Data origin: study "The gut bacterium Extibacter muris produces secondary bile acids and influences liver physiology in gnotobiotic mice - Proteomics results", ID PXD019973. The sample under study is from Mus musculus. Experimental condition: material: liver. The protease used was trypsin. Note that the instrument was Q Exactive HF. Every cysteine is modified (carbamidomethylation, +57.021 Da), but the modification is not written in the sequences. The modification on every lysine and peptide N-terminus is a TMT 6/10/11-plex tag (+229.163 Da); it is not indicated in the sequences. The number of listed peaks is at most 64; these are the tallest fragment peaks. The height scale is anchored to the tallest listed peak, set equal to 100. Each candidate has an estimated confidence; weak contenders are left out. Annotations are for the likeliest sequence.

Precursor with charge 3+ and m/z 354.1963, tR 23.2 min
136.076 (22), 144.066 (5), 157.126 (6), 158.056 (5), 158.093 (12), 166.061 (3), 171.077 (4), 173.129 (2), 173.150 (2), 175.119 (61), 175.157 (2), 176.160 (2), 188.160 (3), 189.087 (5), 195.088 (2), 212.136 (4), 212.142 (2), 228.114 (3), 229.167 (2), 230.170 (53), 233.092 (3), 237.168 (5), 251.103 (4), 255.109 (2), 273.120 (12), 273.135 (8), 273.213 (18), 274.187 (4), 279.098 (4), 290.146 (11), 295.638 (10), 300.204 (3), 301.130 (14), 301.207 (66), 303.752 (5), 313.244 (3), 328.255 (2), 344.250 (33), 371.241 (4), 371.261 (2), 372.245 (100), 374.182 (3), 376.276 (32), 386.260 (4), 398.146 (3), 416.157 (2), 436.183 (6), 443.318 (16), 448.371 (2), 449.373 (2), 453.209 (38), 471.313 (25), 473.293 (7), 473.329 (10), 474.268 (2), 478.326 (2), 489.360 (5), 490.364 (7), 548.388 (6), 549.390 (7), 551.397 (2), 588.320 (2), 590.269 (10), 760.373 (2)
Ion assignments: 175.119 [y1+]; 290.146 [y2+]; 453.209 [y3+]; 590.269 [y4+]; 295.638 [y4++]; 760.373 [y6+]; 301.207 [b1+]; 372.245 [b2+]; 471.313 [b3+]; 158.093 [y1-NH3+]; 273.120 [y2-NH3+]; 436.183 [y3-NH3+]; 273.213 [a1+]; 344.250 [a2+]; 443.318 [a3+]; 251.103 [int YD-CO]; 273.135 [int HY-CO]; 279.098 [int YD]; 301.130 [int HY]; 416.157 [int HYD]; 136.076 [Y immonium]; 230.170 [tag ion]
Proposed peptide: AAVHYDR
Match confidence: 0.99
Modifications: only the fixed ones; Formula: C44[13C]4H74N13[15N]O13; Calculated mass: 1059.5664 Da; Precursor error: +0.6 ppm; Intensity explained: 75%; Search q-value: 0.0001; Stretches of unproven order: none